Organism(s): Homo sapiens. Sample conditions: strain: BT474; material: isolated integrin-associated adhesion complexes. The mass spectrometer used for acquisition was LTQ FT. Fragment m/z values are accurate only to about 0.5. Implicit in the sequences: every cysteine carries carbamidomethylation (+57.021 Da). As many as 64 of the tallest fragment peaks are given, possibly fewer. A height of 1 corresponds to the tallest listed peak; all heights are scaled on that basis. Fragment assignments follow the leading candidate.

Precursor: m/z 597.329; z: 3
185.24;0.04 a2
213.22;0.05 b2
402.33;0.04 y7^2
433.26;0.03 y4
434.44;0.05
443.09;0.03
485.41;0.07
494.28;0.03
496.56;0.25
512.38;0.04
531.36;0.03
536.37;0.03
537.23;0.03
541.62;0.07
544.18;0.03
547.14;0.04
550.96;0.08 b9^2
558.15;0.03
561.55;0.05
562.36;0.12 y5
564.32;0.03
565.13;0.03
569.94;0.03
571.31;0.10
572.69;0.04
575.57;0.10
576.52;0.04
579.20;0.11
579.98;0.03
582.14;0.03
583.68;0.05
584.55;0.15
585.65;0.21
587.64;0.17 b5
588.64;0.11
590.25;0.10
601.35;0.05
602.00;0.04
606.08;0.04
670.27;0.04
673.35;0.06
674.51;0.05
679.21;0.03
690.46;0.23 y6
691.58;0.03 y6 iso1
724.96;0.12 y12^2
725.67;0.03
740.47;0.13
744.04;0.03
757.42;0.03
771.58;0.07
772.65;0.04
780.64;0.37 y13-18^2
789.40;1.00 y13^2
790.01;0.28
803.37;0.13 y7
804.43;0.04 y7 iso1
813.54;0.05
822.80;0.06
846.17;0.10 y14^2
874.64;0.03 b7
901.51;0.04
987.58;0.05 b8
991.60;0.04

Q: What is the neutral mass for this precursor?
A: 1788.965 Da; that is (m/z − 1.00728) times 3.

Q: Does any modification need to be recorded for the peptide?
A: Yes, as follows: oxidation on K5.

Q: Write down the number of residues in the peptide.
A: 15 amino acid residues.

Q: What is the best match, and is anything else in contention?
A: VLETK(+15.99)WTLLQEQGTK - confident

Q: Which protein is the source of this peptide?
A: Keratin, type II cytoskeletal 6A (KRT6A, P02538), residues 190 to 204.

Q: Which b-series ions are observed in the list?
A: b2, b5, b7, b8 and b9.

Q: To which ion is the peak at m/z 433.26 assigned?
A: The signal at m/z 433.26 is annotated y4: the last 4 residues (QGTK), charge 1+.

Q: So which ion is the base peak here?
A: The annotation at m/z 789.40 is y13^2, which stands for the last 13 residues (ETKWTLLQEQGTK), charge 2+.